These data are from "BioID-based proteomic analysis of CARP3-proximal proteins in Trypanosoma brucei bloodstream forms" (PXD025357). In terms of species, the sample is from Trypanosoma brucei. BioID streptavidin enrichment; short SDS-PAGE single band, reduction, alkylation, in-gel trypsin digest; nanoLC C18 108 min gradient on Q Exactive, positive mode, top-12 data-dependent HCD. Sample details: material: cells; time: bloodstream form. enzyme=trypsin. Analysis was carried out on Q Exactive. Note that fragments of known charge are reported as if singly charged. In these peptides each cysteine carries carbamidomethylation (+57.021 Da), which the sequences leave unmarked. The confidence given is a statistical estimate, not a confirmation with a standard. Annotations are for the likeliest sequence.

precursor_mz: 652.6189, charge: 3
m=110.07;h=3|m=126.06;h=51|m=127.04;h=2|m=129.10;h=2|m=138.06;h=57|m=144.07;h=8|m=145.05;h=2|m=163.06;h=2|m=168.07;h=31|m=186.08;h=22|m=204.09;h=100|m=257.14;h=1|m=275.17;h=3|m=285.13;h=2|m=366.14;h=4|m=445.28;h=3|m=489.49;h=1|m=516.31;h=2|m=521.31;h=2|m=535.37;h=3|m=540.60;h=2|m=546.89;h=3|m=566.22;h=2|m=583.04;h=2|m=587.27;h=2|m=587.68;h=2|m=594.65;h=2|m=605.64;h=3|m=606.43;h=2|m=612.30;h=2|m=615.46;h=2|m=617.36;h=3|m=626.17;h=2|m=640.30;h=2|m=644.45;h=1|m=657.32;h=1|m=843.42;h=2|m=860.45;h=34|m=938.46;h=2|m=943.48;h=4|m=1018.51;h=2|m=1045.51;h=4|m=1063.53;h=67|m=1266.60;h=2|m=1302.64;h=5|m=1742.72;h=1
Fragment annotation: ox HexNAc (204.09); Y1 (1063.53); ox HexNAc fragment (138.06); Y0 (860.45); ox HexNAc-2H2O (168.07); ox HexNAc-H2O (186.08); ox HexNAc fragment (144.07); ox HexHexNAc (366.14); y(5) (445.28); y(7) (617.36); y(3) (275.17); Y2 (1266.60); y(6) (516.31); y(1)-18 (129.10); b(7)-17 (640.30); b(7) (657.32)
Hits:
#1 N(HexNAc3Hex3)ETAGIAGK, 0.90
Modified residues: an N-glycan of composition HexNAc3Hex3 on N1
Molecular formula: C77H130N14O44
Monoisotopic mass: 1954.8365 Da
Share of listed intensity explained: 75%
Source protein: Variant surface glycoprotein MITAT 1.2 (P26332)
Taxon: Trypanosoma brucei